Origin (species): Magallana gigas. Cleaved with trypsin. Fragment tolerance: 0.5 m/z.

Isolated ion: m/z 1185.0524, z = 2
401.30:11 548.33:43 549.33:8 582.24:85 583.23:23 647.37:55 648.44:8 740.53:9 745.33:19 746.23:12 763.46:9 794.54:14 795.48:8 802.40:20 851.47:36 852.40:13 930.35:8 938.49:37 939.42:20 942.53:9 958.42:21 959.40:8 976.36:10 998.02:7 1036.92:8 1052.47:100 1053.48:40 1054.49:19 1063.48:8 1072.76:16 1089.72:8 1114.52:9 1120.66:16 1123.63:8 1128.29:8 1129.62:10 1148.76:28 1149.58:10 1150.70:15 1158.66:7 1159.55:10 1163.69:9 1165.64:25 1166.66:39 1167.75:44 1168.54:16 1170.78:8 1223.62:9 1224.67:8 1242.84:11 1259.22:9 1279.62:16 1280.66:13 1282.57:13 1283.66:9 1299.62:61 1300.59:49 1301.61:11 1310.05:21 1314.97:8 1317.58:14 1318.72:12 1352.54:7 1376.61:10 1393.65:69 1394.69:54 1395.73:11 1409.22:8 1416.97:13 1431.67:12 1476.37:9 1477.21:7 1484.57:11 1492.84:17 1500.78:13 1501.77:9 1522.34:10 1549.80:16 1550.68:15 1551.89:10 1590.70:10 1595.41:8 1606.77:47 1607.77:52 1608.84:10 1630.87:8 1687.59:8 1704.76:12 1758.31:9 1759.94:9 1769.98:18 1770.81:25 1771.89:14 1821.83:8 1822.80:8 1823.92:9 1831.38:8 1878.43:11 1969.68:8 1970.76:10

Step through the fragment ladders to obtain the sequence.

At charge 2+, a precursor m/z of 1185.0524 gives a neutral mass of 2368.090 Da.

We read the y series from the C-terminus, starting from water plus a proton (19.018):
y 401.30: +382.28 = a gap that this step does not resolve
y 548.33: +147.03 = F
y 647.37: +99.04 = V
y 794.54: +147.17 = F
y 851.47: +56.93 = G
y 938.49: +87.02 = S
y 1052.47: +113.98 = N
y 1165.64: +113.17 = L/I
y 1279.62: +113.98 = N
y 1393.65: +114.03 = N
y 1492.84: +99.19 = V
y 1549.80: +56.96 = G
y 1606.77: +56.97 = G
y 1769.98: +163.21 = Y
What remains between the final y ion and the whole peptide (MH+)? 599.12 = a gap that this step does not resolve

b series, read from the N-terminus, beginning at a proton (1.007):
b 763.46: +762.45 = a gap that this step does not resolve
b 976.36: +212.90 = possibly G + R, or N + V
b 1317.58: +341.22 = a gap that this step does not resolve
b 1431.67: +114.09 = N
b 1821.83: +390.16 = a gap that this step does not resolve

Sequence with mass gaps: {599.12}YGGVNNLNSGFVF{382.28}. Read L as L or I.

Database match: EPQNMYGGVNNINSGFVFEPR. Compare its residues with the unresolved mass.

Gap 599.12 -> EPQNM (599.237)
Gap 382.28 -> EPR (382.196)
Peptide mass: 2368.091 Da (calculated).

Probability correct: 99%
Assignments: y3+ = 401.30, y4+ = 548.33, y5+ = 647.37, y6+ = 794.54, y7+ = 851.47, y8+ = 938.49, y9+ = 1052.47, y10+ = 1165.64, y11+ = 1279.62, y12+ = 1393.65, y13+ = 1492.84, y14+ = 1549.80, y15+ = 1606.77, y16+ = 1769.98, y20++ = 1120.66, b6+ = 763.46, b9+ = 976.36, b12+ = 1317.58, b13+ = 1431.67, b17+ = 1821.83, b5-H2O+ = 582.24, b6-H2O+ = 745.33, b7-H2O+ = 802.40, b9-H2O+ = 958.42, b12-H2O+ = 1299.62, b16-H2O+ = 1704.76, y4+ isotope = 549.33, y5+ isotope = 648.44, y6+ isotope = 795.48, y7+ isotope = 852.40, y8+ isotope = 939.42, y9+ isotope = 1053.48, y11+ isotope = 1280.66, b12-H2O+ isotope = 1300.59, b12+ isotope = 1318.72, y12+ isotope = 1394.69, y14+ isotope = 1550.68, y15+ isotope = 1607.77, b17+ isotope = 1822.80